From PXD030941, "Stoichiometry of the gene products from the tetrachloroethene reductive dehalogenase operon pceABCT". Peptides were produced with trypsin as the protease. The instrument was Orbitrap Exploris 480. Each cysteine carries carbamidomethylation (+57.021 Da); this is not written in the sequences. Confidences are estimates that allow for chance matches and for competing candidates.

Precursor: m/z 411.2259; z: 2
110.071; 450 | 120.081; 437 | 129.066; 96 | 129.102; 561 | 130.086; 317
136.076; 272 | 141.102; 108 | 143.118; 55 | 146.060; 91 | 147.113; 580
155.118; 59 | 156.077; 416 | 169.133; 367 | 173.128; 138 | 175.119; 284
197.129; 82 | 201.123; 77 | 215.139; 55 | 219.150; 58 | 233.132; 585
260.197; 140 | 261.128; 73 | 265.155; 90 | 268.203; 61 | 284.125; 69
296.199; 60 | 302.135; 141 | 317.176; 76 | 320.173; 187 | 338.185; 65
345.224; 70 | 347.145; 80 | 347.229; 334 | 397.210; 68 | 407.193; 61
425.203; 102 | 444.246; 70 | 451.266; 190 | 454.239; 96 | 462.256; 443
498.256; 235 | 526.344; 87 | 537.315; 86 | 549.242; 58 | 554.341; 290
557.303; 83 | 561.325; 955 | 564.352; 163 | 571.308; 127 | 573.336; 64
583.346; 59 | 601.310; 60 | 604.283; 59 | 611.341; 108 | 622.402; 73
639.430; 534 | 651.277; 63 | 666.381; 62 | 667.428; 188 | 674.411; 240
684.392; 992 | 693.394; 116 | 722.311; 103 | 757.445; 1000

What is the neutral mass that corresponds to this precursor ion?
820.437 Da. Working: subtract the proton mass 1.00728 from the m/z, then multiply by 2.

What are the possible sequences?
M(ox)IVDSLK
Confidence: 99%
Other candidates: nothing close

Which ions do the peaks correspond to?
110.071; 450 ? | 120.081; 437 ? | 129.066; 96 ? | 129.102; 561 y1-H2O | 130.086; 317 y1-NH3
136.076; 272 ? | 141.102; 108 ? | 143.118; 55 ? | 146.060; 91 ? | 147.113; 580 y1
155.118; 59 ? | 156.077; 416 ? | 169.133; 367 ? | 173.128; 138 ? | 175.119; 284 ?
197.129; 82 b2-CH4SO | 201.123; 77 ? | 215.139; 55 ? | 219.150; 58 ? | 233.132; 585 a2
260.197; 140 y2 | 261.128; 73 b2 | 265.155; 90 ? | 268.203; 61 ? | 284.125; 69 int VDS-H2O
296.199; 60 b3-CH4SO | 302.135; 141 int VDS | 317.176; 76 ? | 320.173; 187 ? | 338.185; 65 ?
345.224; 70 ? | 347.145; 80 ? | 347.229; 334 y3 | 397.210; 68 ? | 407.193; 61 ?
425.203; 102 ? | 444.246; 70 y4-H2O | 451.266; 190 ? | 454.239; 96 ? | 462.256; 443 y4
498.256; 235 b5-CH4SO | 526.344; 87 ? | 537.315; 86 ? | 549.242; 58 ? | 554.341; 290 ?
557.303; 83 ? | 561.325; 955 y5 | 564.352; 163 ? | 571.308; 127 ? | 573.336; 64 ?
583.346; 59 ? | 601.310; 60 ? | 604.283; 59 ? | 611.341; 108 b6-CH4SO | 622.402; 73 ?
639.430; 534 ? | 651.277; 63 ? | 666.381; 62 ? | 667.428; 188 ? | 674.411; 240 y6
684.392; 992 ? | 693.394; 116 ? | 722.311; 103 ? | 757.445; 1000 ?

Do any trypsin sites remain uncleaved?
Zero missed sites.

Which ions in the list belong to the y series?
y1, y2, y3, y4, y5 and y6.

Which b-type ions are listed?
b2.

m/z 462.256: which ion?
The peak at m/z 462.256 is assigned to y4, which represents the last 4 residues (DSLK), charge 1+.